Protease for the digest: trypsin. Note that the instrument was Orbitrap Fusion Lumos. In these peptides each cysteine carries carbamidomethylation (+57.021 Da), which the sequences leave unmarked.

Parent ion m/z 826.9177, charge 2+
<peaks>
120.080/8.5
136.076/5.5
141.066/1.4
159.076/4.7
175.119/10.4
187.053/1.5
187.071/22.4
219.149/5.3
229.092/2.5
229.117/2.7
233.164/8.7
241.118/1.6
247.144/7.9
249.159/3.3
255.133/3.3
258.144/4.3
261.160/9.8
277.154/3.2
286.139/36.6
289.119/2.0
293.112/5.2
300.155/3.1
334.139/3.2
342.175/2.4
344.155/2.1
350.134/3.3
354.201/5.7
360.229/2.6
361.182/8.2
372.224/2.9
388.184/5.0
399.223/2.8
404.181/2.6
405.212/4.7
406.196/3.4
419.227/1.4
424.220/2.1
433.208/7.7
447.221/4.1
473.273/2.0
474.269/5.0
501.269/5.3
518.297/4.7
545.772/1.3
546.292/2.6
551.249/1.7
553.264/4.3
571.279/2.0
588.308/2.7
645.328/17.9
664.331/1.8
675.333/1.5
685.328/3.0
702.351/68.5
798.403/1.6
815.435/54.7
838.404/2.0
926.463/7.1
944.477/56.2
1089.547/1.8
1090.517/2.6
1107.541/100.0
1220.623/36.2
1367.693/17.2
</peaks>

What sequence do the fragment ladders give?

The precursor ion at m/z 826.9177 carries charge 2+, so its neutral mass is 1651.821 Da.

Start at 19.018 (water plus a proton) and follow the y series from the C-terminus:
y1 175.119: +156.101 = R
y? 361.182: +186.063 = a gap that could be W, or A + D, or E + G
y? 474.269: +113.087 = L/I
y? 588.308: +114.039 = N
y? 645.328: +57.020 = G
y? 702.351: +57.023 = G
y? 815.435: +113.084 = L/I
y? 944.477: +129.042 = E
y? 1107.541: +163.064 = Y
y? 1220.623: +113.082 = L/I
y? 1367.693: +147.070 = F
Difference between MH+ and the last y ion: 285.14 = a gap that could be E + R, or V + W

b fragments, read from the N-terminus, starting with one proton (1.007):
b? 187.071: +186.064 = a gap that could be W, or A + D, or E + G
b? 286.139: +99.068 = V
b? 433.208: +147.069 = F
b? 546.292: +113.084 = L/I
b? 838.404: +292.112 = a gap that could be E + Y

That gives [186.064 Da]VFLYELGGNL[186.063 Da]R; these steps do not settle the rest. L = Leu or Ile.

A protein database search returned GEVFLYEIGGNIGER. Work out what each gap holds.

- GE: calculated 186.064, observed 186.064
- GE: calculated 186.064, observed 186.063
Whole peptide: calculated 1651.821 Da, measured 1651.821.

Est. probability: 99%
Matched peaks: 175.119 -> y1 +R, 361.182 -> y3 +GE, 474.269 -> y4 +I, 588.308 -> y5 +N, 645.328 -> y6 +G, 702.351 -> y7 +G, 815.435 -> y8 +I, 944.477 -> y9 +E, 1107.541 -> y10 +Y, 1220.623 -> y11 +L, 1367.693 -> y12 +F, 798.403 -> y14^2+ +EV, 187.071 -> b2 +GE, 286.139 -> b3 +V, 433.208 -> b4 +F, 546.292 -> b5 +L, 838.404 -> b7 +YE, 344.155 -> y3-NH3, 571.279 -> y5-NH3, 685.328 -> y7-NH3, 926.463 -> y9-H2O, 1090.517 -> y10-NH3, 159.076 -> a2, 258.144 -> a3, 405.212 -> a4, 518.297 -> a5, 219.149 -> internal VF-CO, 229.092 -> internal GGN, 229.117 -> internal EV, 233.164 -> internal FL-CO, 247.144 -> internal VF, 249.159 -> internal LY-CO, 261.160 -> internal FL, 277.154 -> internal LY, 293.112 -> internal YE, 300.155 -> internal EIG, 342.175 -> internal IGGN, 360.229 -> internal VFL, 388.184 -> internal LYE-H2O, 406.196 -> internal LYE, 424.220 -> internal FLY, 553.264 -> internal FLYE, 120.080 -> imm F, 136.076 -> imm Y